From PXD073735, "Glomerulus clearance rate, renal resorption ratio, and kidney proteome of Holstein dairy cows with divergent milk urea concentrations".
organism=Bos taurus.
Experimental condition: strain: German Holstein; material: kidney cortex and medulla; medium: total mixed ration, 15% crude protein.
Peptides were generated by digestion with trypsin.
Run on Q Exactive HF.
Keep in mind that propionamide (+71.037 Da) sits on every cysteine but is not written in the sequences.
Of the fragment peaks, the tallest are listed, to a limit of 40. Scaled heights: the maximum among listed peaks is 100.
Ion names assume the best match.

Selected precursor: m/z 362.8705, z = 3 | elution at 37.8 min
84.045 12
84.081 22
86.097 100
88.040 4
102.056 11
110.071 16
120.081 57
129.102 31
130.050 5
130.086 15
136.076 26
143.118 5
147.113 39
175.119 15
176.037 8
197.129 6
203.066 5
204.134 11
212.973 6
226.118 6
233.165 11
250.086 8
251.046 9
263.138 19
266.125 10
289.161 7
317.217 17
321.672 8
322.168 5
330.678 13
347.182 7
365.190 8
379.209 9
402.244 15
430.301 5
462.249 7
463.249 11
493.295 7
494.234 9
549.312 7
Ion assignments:
| m/z | ion |
|---|---|
| 147.113 | y1 +K |
| 317.217 | y3 +GL |
| 430.301 | y4 +L |
| 266.125 | b2 +HQ |
| 365.190 | b3 +V |
| 494.234 | b4 +E |
| 129.102 | y1-18 |
| 130.086 | y1-17 |
| 347.182 | b3-18 |
| 84.045 | imm. E-18 |
| 84.081 | imm. K-17 |
| 86.097 | imm. L/I |
| 102.056 | imm. E |
| 110.071 | imm. H |
| 136.076 | imm. Y |
Best candidate: HQVEYLGLK (prob. 99%)
Modifications: none
Monoisotopic mass: 1085.5869 Da
Precursor error: +2.5 ppm
Matched intensity: 56%
Precursor neutral mass: 1085.590 Da